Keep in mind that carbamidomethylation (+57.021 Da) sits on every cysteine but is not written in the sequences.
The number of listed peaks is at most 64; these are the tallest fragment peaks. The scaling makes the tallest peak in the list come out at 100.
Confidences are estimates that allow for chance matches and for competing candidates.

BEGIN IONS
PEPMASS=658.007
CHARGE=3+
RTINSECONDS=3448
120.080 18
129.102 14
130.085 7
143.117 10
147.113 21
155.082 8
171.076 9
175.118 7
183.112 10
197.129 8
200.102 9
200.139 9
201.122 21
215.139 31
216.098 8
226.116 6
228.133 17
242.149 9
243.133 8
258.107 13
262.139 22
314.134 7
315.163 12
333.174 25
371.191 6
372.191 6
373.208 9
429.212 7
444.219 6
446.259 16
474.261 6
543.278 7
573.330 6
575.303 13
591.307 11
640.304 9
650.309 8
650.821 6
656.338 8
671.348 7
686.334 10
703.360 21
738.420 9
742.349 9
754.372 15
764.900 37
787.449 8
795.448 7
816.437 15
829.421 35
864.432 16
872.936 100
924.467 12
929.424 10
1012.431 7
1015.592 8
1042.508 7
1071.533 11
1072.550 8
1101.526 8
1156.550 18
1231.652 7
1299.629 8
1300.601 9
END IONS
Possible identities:
1) GGLSEARPATSEIQEIADK [probable, 90%]
PTMs: none; Chemical formula: C82H138N24O32; Calculated mass: 1970.9909 Da; Measured neutral mass: 1970.999 Da; Order not shown by the fragments: G1-L3, A6-R7, P8-E12
Identified fragments: [(129.102, "y1-H2O"), (130.085, "y1-NH3"), (147.113, "y1"), (183.112, "internal-LS-H2O"), (200.139, "a3"), (201.122, "internal-LS"), (215.139, "internal-EI-CO"), (228.133, "b3"), (242.149, "internal-IQ"), (243.133, "internal-EI"), (258.107, "internal-QE"), (262.139, "y2"), (315.163, "b4"), (333.174, "y3"), (371.191, "internal-EIQ"), (444.219, "internal-SEAR"), (446.259, "y4"), (575.303, "y5"), (671.348, "b7"), (686.334, "y6-NH3"), (703.360, "y6"), (764.900, "y14²⁺"), (816.437, "y7"), (829.421, "y15²⁺"), (864.432, "y16-NH3²⁺"), (872.936, "y16²⁺"), (1156.550, "b12")]

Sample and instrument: Digestion enzyme: trypsin. Measured on LTQ Orbitrap Velos.